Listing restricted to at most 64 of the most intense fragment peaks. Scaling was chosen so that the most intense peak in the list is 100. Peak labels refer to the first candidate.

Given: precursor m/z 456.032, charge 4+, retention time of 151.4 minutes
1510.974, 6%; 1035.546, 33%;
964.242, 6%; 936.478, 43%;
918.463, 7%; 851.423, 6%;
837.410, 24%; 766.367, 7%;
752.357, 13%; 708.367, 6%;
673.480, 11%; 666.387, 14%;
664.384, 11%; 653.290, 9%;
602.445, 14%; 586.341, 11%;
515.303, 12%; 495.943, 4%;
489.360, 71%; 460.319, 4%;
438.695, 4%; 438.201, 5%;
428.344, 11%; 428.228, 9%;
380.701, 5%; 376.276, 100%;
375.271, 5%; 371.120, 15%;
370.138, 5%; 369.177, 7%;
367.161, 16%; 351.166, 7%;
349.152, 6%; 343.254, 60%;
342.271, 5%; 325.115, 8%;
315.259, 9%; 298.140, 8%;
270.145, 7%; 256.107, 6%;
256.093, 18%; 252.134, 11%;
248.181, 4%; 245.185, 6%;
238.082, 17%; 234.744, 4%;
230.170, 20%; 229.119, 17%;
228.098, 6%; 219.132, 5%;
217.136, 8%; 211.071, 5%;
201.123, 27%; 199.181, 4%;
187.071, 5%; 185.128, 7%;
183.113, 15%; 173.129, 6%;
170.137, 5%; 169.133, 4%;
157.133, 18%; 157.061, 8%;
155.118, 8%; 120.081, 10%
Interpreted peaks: 376.28 y1 | 489.36 y2 | 245.19 y2++ | 602.45 y3 | 673.48 y4 | 185.13 b2 | 708.37 b7 | 837.41 b8 | 936.48 b9 | 1035.55 b10 | 918.46 b9-H2O | 157.13 a2 | 173.13 internal-LS-CO | 183.11 internal-LS-H2O | 201.12 internal-LS | 229.12 internal-EV | 230.17 tag ion
Best candidate: ALSGHLEEVVLALLK[TMT6plex] [0.99]
Modified residues: a TMT 6/10/11-plex tag on K15; Chemical formula: C81[13C]4H146N19[15N]O23; Calculated monoisotopic mass: 1820.0974 Da; Cleavages seen: 9 of 14; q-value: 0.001; Residues whose order the peaks leave open: A1-L2, S3-E7

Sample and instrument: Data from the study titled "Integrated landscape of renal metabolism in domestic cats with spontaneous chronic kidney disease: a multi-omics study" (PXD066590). Origin (species): Felis catus. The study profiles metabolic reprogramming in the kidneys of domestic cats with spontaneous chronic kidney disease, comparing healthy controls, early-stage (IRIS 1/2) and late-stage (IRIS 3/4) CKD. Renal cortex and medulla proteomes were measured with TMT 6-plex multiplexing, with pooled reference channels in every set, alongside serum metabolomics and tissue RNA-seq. Sample conditions: material: kidney medulla. The proteins underwent trypsin digestion. Analysis was carried out on Orbitrap Fusion Lumos.